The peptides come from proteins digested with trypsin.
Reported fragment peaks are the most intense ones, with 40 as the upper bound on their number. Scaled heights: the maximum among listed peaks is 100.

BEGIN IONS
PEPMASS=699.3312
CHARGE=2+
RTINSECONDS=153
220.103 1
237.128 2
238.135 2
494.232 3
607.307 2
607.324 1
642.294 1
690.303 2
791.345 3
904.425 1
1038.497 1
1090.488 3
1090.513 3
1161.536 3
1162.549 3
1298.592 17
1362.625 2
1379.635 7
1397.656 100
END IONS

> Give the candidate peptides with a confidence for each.
VHAGEITNENGEK (prob. 99%)

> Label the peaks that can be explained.
690.303	y6+
791.345	y7+
904.425	y8+
1090.513	y10+
1161.536	y11+
1298.592	y12+
494.232	b5+
607.324	b6+
1397.656	prec+
1162.549	y11+ isotope

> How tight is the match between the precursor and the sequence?
The error is -7.5 ppm relative to the theoretical m/z of 699.3364.

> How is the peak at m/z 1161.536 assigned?
The peak at m/z 1161.536 is assigned to y11+, which represents the last 11 residues (AGEITNENGEK), charge 1+.